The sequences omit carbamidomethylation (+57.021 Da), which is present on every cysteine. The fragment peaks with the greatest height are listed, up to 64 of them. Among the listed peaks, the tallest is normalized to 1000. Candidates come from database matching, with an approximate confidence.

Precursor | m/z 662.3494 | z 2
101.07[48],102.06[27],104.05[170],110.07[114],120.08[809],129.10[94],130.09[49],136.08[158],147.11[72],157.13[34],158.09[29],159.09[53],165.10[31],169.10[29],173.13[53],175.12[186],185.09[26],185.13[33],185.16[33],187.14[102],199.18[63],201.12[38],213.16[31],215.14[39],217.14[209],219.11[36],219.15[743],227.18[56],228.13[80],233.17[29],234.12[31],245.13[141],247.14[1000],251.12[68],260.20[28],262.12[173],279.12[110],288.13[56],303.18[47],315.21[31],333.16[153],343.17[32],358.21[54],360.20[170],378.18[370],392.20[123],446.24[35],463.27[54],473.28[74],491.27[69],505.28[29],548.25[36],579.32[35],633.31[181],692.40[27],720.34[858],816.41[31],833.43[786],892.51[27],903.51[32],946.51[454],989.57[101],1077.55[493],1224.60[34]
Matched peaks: 175.12 is y1, 303.18 is y2, 360.20 is y3, 473.28 is y4, 633.31 is y5, 720.34 is y6, 833.43 is y7, 946.51 is y8, 1077.55 is y9, 247.14 is b2, 378.18 is b3, 491.27 is b4, 158.09 is y1-17, 343.17 is y3-17, 816.41 is y7-17, 219.15 is a2, 463.27 is a4, 173.13 is LS-28 internal, 199.18 is LL-28 internal, 201.12 is LS internal, 217.14 is ML-28 internal, 227.18 is LL internal, 245.13 is ML internal, 251.12 is FM-28 internal, 279.12 is FM internal, 358.21 is MLL internal, 392.20 is FML internal, 505.28 is FMLL internal, 101.07 is Q immonium, 104.05 is M immonium, 120.08 is F immonium
Interpretation: VFMLLSCIGQR
Chance of being right: 99%
Chemical formula: C58H98N16O15S2 | Error: +0.3 ppm | Matched intensity: 80% | Organism: Homo sapiens

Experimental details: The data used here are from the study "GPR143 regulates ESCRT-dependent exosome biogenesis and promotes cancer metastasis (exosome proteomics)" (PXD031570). Sample species: Homo sapiens. The sample: strain: MCF7; material: exosomes. Spectra from Q Exactive.